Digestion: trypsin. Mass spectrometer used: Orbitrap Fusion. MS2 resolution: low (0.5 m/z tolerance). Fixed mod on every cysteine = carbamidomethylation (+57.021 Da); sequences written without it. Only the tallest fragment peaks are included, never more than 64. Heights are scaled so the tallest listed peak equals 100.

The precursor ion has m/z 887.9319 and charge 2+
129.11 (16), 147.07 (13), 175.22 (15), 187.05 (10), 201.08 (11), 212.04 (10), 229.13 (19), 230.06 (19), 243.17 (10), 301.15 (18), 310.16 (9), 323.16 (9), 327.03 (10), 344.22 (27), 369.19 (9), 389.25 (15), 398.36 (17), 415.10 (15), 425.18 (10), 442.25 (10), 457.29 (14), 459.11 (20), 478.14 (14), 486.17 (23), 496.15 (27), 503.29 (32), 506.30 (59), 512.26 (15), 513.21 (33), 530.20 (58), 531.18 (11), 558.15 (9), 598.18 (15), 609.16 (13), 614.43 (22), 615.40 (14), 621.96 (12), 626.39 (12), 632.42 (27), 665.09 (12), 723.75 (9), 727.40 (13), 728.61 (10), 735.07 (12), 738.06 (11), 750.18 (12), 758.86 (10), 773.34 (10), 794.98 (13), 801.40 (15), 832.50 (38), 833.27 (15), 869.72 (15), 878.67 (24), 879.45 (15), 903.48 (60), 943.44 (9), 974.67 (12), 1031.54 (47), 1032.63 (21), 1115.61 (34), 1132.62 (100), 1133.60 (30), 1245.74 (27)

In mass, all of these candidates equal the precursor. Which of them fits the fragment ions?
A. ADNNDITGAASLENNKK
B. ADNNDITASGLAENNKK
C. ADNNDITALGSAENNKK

Best fit: A
Matches among the b and y ions: 18 for A, 13 for B and 13 for C.

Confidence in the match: very strong, 99%
Annotated peaks: y(1) at 147.07, y(3) at 389.25, y(4) at 503.29, y(5) at 632.42, y(7) at 832.50, y(8) at 903.48, y(9) at 974.67, y(10) at 1031.54, y(11) at 1132.62, y(12) at 1245.74, y(14)^2 at 738.06, y(15)^2 at 794.98, b(2) at 187.05, b(3) at 301.15, b(4) at 415.10, b(5) at 530.20, b(8) at 801.40, b(10) at 943.44, y(1)-18 at 129.11, b(5)-18 at 512.26, b(5)-17 at 513.21, a(8) at 773.34, y(5)-18 or y(12)-18^2 at 614.43, b(7)-17 or y(6)-18 at 727.40, b(5) isotope at 531.18, y(10) isotope at 1032.63, y(11) isotope at 1133.60